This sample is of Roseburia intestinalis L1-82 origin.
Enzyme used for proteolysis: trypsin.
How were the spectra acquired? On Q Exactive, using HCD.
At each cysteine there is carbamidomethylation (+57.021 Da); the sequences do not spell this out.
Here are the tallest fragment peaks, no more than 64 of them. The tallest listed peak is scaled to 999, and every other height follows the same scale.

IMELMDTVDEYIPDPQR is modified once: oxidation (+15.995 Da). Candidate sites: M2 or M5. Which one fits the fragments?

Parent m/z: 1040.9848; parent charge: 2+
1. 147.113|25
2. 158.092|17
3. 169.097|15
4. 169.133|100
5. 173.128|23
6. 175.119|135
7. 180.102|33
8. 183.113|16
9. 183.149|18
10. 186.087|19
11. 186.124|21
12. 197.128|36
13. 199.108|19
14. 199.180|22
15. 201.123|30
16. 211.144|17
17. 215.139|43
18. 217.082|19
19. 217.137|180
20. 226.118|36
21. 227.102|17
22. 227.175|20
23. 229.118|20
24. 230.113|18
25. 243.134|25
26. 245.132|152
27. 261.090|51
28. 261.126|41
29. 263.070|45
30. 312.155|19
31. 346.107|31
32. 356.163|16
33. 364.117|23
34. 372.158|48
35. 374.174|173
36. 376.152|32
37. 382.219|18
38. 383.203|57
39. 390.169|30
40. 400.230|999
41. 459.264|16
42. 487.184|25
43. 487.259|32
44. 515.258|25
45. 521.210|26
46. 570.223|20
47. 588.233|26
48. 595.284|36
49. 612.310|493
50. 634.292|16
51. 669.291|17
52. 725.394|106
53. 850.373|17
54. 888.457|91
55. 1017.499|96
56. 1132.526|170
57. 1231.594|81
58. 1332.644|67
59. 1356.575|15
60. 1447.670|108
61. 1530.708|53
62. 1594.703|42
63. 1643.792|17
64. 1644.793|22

Modification at M5 explains b2 at 245.132, b3 at 374.174 and y13 at 1594.703; modification at M2 does not. Position of the modification: M5. Written out: IMELM[Oxidation]DTVDEYIPDPQR.

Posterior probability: 99%
Fragment matches: 400.23 y3, 612.31 y5, 217.14 a2, 374.17 b3, 1132.53 y9, 245.13 b2, 175.12 y1, 1447.67 y12, 725.39 y6, 1017.50 y8, 888.46 y7, 1231.59 y10, 1332.64 y11, 383.20 y3-NH3, 1530.71 y13-CH4SO, 261.09 int ME, 372.16 int ELM[Oxidation]-H2O, 263.07 int M[Oxidation]D, 215.14 int EL-CO, 1594.70 y13, 261.13 int LM[Oxidation], 595.28 y5-NH3, 226.12 int PQ, 487.26 b4, 376.15 int LM[Oxidation]D, 346.11 int M[Oxidation]DT-H2O, 390.17 int ELM[Oxidation], 201.12 int TV, 521.21 int MELM[Oxidation], 243.13 int EL, 515.26 y4, 173.13 int TV-CO, 364.12 int M[Oxidation]DT, 1644.79 y14-CH4SO iso1, 217.08 int DT, 382.22 y3-H2O, 183.15 int IP-CO, 1643.79 y14-CH4SO, 158.09 y1-NH3, 850.37 b7, 211.14 int IP, 634.29 b5, 356.16 b3-H2O, 183.11 int TV-H2O, 459.26 a4, 1356.58 b11